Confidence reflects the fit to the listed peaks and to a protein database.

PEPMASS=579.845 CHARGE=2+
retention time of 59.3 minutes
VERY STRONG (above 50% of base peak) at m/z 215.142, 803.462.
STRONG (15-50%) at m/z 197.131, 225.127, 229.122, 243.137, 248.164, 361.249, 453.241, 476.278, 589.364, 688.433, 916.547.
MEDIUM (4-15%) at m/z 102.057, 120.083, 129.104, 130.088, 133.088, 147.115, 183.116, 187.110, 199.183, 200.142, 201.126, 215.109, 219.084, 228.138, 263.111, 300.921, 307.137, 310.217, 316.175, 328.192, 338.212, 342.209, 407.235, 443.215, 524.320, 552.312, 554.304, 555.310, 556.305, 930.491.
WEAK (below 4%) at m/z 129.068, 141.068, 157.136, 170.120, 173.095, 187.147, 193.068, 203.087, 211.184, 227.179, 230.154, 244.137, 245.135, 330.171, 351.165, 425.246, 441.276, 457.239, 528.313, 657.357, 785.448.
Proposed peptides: {"ELLDVLDITK": "99%"}
PTMs: none
Molecular formula: C52H91N11O18
Calculated monoisotopic mass: 1157.6544 Da
Measured neutral mass: 1157.675 Da
Order taken from the database: E1-L2
Peak annotations: a1 at 102.057, y1-18 at 129.104, y1-17 at 130.088, y1 at 147.115, internal LL-28 at 199.183, internal LD-28 at 201.126, a2 at 215.142, b2-18 at 225.127, internal LL at 227.179, internal LD at 229.122, y2-18 at 230.154, b2 at 243.137, y2 at 248.164, internal LDV at 328.192, internal DIT at 330.171, b3-18 at 338.212, internal LLD at 342.209, y3 at 361.249, internal LLDV at 441.276, b4-18 at 453.241, y4 at 476.278, b5-18 at 552.312, y5 at 589.364, y6 at 688.433, y7-18 at 785.448, y7 at 803.462, y8 at 916.547

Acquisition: Sample conditions: material: bacterial cells; medium: meat simulation medium; time: exponential growth phase. Digested with trypsin. The mass spectrometer used was Q Exactive HF-X, with HCD as the fragmentation method.